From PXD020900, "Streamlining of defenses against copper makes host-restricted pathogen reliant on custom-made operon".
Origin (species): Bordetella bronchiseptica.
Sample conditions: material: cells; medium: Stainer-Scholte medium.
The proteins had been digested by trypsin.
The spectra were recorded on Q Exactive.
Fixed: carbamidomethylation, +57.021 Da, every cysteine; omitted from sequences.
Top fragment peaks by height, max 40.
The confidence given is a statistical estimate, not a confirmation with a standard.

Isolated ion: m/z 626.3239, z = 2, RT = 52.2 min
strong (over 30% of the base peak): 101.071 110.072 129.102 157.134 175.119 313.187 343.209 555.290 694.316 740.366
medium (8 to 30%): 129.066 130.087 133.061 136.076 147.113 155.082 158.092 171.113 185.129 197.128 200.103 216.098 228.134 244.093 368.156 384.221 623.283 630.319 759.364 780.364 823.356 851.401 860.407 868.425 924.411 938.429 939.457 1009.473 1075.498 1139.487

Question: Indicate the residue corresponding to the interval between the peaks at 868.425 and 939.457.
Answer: The residue matching the gap of 71.032 is alanine (A), residue mass 71.037.

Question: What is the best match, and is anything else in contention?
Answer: ALQAQGQPDPAR (confident)

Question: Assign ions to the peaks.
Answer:
mz,ion
175.119,y1+ +R
343.209,y3+ +PA
555.290,y5+ +PD
740.366,y7+ +GQ
868.425,y8+ +Q
939.457,y9+ +A
185.129,b2+ +AL
313.187,b3+ +Q
384.221,b4+ +A
158.092,y1-NH3+
851.401,y8-NH3+
157.134,a2+
200.103,internal-QA
101.071,immonium Q

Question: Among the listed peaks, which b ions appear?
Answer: b2, b3 and b4.

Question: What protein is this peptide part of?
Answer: Glutamine--tRNA ligase (glnS, Q7WGA6), residues 40 to 51.

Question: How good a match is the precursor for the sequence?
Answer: The calculated m/z comes out at 626.3257, for an error of -2.8 ppm.